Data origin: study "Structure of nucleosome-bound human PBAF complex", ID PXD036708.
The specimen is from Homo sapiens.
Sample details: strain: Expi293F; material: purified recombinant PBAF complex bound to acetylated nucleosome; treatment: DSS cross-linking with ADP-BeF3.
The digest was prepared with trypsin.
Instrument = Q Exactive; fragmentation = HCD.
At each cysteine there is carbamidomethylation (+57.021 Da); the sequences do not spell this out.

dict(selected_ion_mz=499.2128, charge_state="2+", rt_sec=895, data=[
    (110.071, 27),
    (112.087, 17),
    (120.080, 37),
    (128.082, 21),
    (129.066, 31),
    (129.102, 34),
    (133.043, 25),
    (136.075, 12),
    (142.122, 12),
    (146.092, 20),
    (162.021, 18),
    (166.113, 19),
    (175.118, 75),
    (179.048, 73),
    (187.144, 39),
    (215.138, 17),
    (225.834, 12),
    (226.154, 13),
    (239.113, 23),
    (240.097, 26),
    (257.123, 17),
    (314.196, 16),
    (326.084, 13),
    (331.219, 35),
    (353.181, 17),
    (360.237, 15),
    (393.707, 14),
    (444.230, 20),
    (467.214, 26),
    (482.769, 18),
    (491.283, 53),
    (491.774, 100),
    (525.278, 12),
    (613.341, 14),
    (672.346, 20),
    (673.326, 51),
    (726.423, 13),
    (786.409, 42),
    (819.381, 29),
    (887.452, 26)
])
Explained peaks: imm F at 120.080 | imm C(cam) at 133.043 | y1 at 179.048 | b2 at 226.154 | y2 at 326.084 | precursor-CH4SO(2+) at 467.214 | b5 at 525.278 | b6 at 672.346 | b7 at 819.381
Best match: KPGQNFM[Oxidation]C
Chance of being right: 0.99
Chemical formula: C41H64N12O13S2; Mass error: -4.7 ppm; Taxon: Homo sapiens; Order not fixed by the main ion series: K1-P2, G3-N5